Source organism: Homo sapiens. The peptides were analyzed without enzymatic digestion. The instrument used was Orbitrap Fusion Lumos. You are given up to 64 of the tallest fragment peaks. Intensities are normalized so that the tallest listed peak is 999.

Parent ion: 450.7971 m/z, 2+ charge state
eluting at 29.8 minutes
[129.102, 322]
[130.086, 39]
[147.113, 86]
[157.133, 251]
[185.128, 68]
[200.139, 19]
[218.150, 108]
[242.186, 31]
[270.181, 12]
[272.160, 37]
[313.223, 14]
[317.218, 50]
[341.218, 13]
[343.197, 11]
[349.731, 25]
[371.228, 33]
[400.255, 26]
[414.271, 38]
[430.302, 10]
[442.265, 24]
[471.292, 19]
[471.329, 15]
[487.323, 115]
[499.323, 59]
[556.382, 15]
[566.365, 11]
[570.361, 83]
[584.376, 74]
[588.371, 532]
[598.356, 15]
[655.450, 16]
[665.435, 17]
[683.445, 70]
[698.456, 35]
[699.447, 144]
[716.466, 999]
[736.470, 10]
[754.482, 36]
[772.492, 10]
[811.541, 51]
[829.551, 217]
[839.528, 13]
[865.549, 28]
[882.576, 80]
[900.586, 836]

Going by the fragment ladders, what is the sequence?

Neutral precursor mass: 899.580 Da, from m/z 450.7971 at charge 2+.

y series | from C-terminus | start H2O + H+ (19.018):
y1 147.113: +128.095 = K
y2 218.150: +71.037 = A
y3 317.218: +99.068 = V
y4 430.302: +113.084 = L/I
y5 487.323: +57.021 = G
y6 588.371: +101.048 = T
y7 716.466: +128.095 = K
y8 829.551: +113.085 = L/I
Spacing between the final y ion and MH+: 71.04 = A

b ions in order from the N-terminus, measured from a proton (1.007):
b2 185.128: +184.121 = a gap, perhaps A + L/I
b3 313.223: +128.095 = K
b4 414.271: +101.048 = T
b5 471.292: +57.021 = G
b6 584.376: +113.084 = L/I
b7 683.445: +99.069 = V
b8 754.482: +71.037 = A
What remains between the final b ion and the whole peptide (MH+, less water)? 128.09 = K

Peptide match ALKTGIVAK; calc. mass 899.580 Da. The ladders do not distinguish L from I.

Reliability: almost certain
Fragment ions: 129.102 = y1-H2O+ | 130.086 = y1-NH3+ | 147.113 = y1+ | 157.133 = a2+ | 185.128 = b2+ | 200.139 = y2-H2O+ | 218.150 = y2+ | 242.186 = int(LK) | 270.181 = int(GIV) | 272.160 = int(TGI) | 313.223 = b3+ | 317.218 = y3+ | 341.218 = int(GIVA) | 349.731 = y7-H2O++ | 371.228 = int(TGIV) | 400.255 = int(LKTG) | 414.271 = b4+ | 430.302 = y4+ | 471.292 = b5+ | 487.323 = y5+ | 556.382 = a6+ | 566.365 = b6-H2O+ | 570.361 = y6-H2O+ | 584.376 = b6+ | 588.371 = y6+ | 655.450 = a7+ | 665.435 = b7-H2O+ | 683.445 = b7+ | 698.456 = y7-H2O+ | 716.466 = y7+ | 736.470 = b8-H2O+ | 754.482 = b8+ | 811.541 = y8-H2O+ | 829.551 = y8+ | 900.586 = precursor+